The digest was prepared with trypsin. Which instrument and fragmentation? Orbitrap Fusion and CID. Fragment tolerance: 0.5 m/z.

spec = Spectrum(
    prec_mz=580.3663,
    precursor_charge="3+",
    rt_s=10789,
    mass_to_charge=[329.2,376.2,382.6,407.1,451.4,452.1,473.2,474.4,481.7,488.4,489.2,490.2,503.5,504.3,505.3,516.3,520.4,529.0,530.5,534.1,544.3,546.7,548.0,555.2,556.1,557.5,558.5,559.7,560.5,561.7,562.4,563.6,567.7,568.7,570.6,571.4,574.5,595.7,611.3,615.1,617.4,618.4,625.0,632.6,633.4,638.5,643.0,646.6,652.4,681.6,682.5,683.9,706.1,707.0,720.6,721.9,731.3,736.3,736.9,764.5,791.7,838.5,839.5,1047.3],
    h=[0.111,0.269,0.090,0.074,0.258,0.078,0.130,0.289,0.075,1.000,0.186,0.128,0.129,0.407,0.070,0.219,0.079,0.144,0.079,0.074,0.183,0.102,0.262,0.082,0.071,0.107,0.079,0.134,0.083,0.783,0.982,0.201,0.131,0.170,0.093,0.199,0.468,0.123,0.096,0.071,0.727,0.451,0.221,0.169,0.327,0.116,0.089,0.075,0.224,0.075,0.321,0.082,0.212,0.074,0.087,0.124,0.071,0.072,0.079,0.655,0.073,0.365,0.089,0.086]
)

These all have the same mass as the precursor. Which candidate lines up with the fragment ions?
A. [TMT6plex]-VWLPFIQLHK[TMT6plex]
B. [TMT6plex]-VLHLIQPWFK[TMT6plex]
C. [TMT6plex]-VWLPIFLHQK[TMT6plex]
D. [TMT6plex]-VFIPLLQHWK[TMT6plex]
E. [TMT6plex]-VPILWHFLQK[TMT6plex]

Candidate E: [TMT6plex]-VPILWHFLQK[TMT6plex].

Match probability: 99%
Fragment annotation: 329.2 is b1; 376.2 is y1; 451.4 is y5++; 488.4 is b6++; 504.3 is y2; 505.3 is y2 isotope; 544.3 is y6++; 561.7 is b7++; 574.5 is precursor-H2O+++; 617.4 is y3; 652.4 is b4; 682.5 is b9++; 706.1 is y9++; 764.5 is y4; 838.5 is b5; 839.5 is b5 isotope